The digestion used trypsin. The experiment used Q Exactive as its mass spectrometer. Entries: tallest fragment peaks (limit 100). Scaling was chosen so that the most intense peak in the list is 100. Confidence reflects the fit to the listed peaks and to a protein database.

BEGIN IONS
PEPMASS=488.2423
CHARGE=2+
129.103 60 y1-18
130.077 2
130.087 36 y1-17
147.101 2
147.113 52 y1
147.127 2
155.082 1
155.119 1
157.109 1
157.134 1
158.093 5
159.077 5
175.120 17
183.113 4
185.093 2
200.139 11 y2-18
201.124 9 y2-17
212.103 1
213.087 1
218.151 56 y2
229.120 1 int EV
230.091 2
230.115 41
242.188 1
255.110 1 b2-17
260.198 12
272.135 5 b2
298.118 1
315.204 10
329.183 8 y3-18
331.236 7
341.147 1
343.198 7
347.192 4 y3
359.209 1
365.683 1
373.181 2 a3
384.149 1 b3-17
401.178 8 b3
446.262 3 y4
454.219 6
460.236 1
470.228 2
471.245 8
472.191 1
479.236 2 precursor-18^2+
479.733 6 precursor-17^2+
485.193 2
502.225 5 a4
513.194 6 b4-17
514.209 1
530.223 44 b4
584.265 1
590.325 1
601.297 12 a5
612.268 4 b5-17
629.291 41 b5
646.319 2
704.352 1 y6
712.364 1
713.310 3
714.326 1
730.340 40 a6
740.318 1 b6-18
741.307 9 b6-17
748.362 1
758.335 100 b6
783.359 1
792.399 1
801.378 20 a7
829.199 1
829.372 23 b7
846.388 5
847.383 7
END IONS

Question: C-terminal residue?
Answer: Lysine [K].

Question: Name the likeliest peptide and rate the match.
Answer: RDEEVEAK (prob. 0.99)

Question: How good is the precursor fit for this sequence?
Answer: The error is +3.2 ppm, given a calculated m/z of 488.2407.

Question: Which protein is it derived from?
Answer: Eukaryotic translation initiation factor 3 subunit D (TIF3D1, P56820), residues 142 to 149 (other genes whose proteins hold it: 4).

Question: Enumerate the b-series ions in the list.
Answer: b2, b3, b4, b5, b6 and b7.